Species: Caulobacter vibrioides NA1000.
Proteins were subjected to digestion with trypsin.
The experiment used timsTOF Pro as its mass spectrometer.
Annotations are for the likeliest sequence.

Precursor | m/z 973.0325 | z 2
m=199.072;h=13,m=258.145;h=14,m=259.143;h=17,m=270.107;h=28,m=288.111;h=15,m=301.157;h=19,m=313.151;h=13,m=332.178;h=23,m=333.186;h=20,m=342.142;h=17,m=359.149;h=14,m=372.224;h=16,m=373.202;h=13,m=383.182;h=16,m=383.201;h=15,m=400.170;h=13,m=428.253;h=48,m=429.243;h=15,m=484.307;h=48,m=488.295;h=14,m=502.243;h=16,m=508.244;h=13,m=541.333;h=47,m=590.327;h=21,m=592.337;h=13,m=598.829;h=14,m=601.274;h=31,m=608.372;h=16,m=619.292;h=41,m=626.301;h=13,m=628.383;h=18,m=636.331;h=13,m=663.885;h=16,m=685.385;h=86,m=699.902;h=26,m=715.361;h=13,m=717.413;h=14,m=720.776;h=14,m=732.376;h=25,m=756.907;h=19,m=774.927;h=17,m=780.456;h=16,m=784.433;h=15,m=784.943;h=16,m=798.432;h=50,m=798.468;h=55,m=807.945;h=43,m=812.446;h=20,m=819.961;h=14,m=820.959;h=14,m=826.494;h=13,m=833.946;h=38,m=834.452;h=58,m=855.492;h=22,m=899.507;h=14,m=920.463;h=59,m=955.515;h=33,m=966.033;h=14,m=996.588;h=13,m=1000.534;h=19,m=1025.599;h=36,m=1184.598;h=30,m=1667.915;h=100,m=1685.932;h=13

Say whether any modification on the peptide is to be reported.
No modification to report.

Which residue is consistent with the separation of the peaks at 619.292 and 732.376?
A gap of 113.084 fits leucine or isoleucine (L/I), residue mass 113.084.

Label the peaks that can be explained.
332.178 y3; 619.292 y6; 732.376 y7; 920.463 y9; 258.145 b3; 484.307 b5; 541.333 b6; 685.385 b8; 798.468 b9; 855.492 b10; 1025.599 b12; 601.274 y6-H2O; 780.456 b9-H2O

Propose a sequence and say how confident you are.
TGVILGSGIGGLSTIADTALE 99%

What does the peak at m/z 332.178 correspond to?
The peak at m/z 332.178 belongs to y3, i.e. the last 3 residues (ALE), charge 1+.

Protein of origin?
3-oxoacyl-[acyl-carrier-protein] synthase 2 (CCNA_01750, A0A0H3CA77), residues 114 to 134.